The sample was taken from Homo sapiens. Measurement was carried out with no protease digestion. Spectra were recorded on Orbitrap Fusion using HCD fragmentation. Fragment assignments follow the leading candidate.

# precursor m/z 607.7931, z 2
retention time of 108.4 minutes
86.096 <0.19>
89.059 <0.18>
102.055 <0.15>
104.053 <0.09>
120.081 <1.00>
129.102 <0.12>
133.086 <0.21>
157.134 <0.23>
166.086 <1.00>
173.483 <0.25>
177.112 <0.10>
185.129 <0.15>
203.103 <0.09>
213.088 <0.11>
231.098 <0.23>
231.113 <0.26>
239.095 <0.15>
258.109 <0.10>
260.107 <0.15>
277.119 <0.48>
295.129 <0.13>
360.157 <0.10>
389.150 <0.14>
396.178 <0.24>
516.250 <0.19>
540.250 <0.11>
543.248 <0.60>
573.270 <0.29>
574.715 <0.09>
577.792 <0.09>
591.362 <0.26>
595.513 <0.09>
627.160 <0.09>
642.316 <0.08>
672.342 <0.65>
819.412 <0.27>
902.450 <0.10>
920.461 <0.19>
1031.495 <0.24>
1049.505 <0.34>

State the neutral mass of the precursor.
It comes to 1213.572 Da, via (m/z − 1.00728) × 2.

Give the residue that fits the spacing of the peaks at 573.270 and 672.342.
With a residue mass of 99.068, valine (V) matches the gap of 99.072.

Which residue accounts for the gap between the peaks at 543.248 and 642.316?
The gap equals 99.068 and corresponds to valine (V), which has a residue mass of 99.068.

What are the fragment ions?
- 86.096: imm L/I
- 102.055: imm E
- 104.053: imm M
- 120.081: imm F
- 157.134: a2
- 166.086: y1
- 185.129: b2
- 203.103: int(TE-CO)
- 213.088: int(TE-H2O)
- 231.098: int(TE)
- 258.109: int(QE)
- 260.107: int(MQ)
- 277.119: y2-H2O
- 295.129: y2
- 389.150: int(MQE)
- 396.178: y3
- 543.248: y4
- 573.270: b5
- 642.316: y5
- 672.342: b6
- 819.412: b7
- 902.450: b8-H2O
- 920.461: b8
- 1031.495: b9-H2O
- 1049.505: b9

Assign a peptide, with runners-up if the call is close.
ALMQEVFTEF
P(correct): 0.99
Lower-ranked matches: none in contention

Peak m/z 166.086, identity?
The peak at m/z 166.086 comes from y1, that is, the last residue (F), charge 1+.